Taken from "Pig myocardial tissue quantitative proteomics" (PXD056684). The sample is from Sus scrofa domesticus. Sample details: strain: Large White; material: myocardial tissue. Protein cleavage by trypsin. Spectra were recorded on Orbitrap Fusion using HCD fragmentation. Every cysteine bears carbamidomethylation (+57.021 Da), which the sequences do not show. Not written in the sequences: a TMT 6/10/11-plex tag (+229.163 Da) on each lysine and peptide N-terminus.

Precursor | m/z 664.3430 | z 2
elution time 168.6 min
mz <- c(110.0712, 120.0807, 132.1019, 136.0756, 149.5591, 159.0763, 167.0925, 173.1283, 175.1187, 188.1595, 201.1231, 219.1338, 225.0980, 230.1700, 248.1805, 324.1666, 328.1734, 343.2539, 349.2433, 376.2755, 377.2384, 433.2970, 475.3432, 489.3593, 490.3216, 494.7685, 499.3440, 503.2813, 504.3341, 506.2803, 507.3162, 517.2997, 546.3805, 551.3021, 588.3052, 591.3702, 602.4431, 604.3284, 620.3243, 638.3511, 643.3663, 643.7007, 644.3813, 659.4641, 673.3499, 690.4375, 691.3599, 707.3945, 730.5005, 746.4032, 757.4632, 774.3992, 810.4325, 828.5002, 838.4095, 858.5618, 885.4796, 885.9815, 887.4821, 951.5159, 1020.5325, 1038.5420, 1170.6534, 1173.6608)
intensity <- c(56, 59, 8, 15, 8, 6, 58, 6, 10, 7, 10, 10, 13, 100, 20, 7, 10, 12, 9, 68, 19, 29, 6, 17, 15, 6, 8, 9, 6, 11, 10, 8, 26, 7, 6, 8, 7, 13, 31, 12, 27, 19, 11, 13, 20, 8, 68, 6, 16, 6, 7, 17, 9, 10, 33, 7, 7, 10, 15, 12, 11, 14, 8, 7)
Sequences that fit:
1) WSTSM[+15.9949]LTGSL, probability 99%
Mods: oxidation on M5; Theoretical neutral mass: 1326.6692 Da; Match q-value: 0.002; Observed mass: 1326.671 Da; Stretches of unproven order: W1-S2, M5-G8
Fragment matches: 132.1019: y1 | 201.1231: y2-H2O | 219.1338: y2 | 230.1700: cleaved tag | 503.2813: b2 | 604.3284: b3 | 673.3499: b4-H2O | 691.3599: b4 | 774.3992: b5-CH4SO | 887.4821: b6-CH4SO